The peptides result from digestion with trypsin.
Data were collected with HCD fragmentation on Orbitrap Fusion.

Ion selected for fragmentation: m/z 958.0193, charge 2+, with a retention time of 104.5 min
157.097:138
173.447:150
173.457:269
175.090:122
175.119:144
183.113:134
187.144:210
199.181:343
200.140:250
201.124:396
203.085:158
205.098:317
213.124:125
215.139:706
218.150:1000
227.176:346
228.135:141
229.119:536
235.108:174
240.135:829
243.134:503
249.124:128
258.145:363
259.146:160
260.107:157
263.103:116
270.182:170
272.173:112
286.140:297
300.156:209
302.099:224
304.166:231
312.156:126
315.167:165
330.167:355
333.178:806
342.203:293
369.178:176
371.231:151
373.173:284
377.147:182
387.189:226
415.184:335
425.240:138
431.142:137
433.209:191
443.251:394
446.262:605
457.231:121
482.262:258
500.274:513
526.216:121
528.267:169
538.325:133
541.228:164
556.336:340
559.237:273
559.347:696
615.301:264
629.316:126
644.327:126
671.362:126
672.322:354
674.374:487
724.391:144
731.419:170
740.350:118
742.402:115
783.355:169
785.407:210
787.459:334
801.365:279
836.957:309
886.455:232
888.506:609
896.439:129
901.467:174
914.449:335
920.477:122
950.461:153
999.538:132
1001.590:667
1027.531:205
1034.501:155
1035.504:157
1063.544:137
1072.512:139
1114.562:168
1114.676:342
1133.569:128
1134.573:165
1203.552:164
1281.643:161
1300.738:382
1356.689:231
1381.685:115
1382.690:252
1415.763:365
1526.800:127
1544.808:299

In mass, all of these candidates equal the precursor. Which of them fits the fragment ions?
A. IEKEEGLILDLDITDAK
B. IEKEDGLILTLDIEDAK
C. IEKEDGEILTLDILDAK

It is C, IEKEDGEILTLDILDAK. Count of matched b and y ions: 10 for A, 13 for B and 22 for C.

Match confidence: firm
Annotation: 218.15 y2, 333.18 y3, 446.26 y4, 559.35 y5, 674.37 y6, 787.46 y7, 888.51 y8, 1001.59 y9, 1114.68 y10, 1300.74 y12, 1415.76 y13, 1544.81 y14, 836.96 y15^2, 243.13 b2, 371.23 b3, 500.27 b4, 615.30 b5, 672.32 b6, 801.37 b7, 914.45 b8, 1027.53 b9, 1356.69 b12, 200.14 y2-H2O, 201.12 y2-NH3, 315.17 y3-H2O, 1526.80 y14-H2O, 482.26 b4-H2O, 783.36 b7-H2O, 896.44 b8-H2O, 215.14 a2, 644.33 a6, 886.46 a8, 999.54 a9, 199.18 internal IL-CO, 227.18 internal IL, 229.12 internal LD, 240.14 internal EK-H2O, 258.15 internal EK, 300.16 internal GEI, 302.10 internal EDG, 312.16 internal TLD-H2O, 330.17 internal TLD, 342.20 internal LDI, 369.18 internal EKE-H2O, 373.17 internal KED, 387.19 internal EKE, 415.18 internal DGEI, 431.14 internal EDGE, 443.25 internal LTLD, 457.23 internal DILD
Apparently also in the isolation window: FGVEVTFVDTSNLEEVK, charge 2, m/z 956.98; its peaks: 205.10 b2, 304.17 b3, 433.21 b4, 1034.50 y9, 1133.57 y10, 1381.69 y12